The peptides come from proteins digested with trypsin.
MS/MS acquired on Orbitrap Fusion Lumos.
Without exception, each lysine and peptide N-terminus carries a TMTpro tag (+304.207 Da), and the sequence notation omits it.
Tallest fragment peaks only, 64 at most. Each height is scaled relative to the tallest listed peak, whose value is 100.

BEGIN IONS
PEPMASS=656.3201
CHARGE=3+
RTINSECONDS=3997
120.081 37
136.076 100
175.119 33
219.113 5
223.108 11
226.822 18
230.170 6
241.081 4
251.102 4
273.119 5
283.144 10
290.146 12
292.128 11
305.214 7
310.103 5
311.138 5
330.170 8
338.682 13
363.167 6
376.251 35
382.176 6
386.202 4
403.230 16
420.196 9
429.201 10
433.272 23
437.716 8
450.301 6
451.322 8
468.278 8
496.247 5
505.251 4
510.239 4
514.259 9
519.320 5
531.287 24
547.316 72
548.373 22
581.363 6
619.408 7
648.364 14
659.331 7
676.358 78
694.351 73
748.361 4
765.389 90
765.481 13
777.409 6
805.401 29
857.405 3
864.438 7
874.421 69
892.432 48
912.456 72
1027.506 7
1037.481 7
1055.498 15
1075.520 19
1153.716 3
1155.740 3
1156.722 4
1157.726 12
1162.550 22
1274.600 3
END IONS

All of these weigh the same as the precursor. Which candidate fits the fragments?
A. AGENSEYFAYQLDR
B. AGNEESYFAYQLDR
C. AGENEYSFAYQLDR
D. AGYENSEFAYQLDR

Candidate B. The number of matched b and y ions is 13 for A, 16 for B, 13 for C and 10 for D.

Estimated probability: 99%
Assigned peaks: immonium Y (136.076), y6 (765.389), b4 (676.358), y5 (694.351), b3 (547.316), y7 (912.456), b6-H2O (874.421), b6 (892.432), immonium F (120.081), b1 (376.251), y1 (175.119), b5 (805.401), y4 (531.287), b2 (433.272), y9 (1162.550), y8 (1075.520), y3 (403.230), b7 (1055.498), a4 (648.364), y2 (290.146), int(SY-CO) (223.108), int(YQ) (292.128), int(YF-CO) (283.144), y4-NH3 (514.259), a6 (864.438), b7-H2O (1037.481), whole tag (305.214), a7 (1027.506), b4-NH3 (659.331), a5 (777.409), int(AYQ) (363.167), int(YFA) (382.176), int(YF) (311.138), y2-NH3 (273.119), a3 (519.320), int(FA) (219.113), y3-NH3 (386.202), int(SY) (251.102), y6-NH3 (748.361)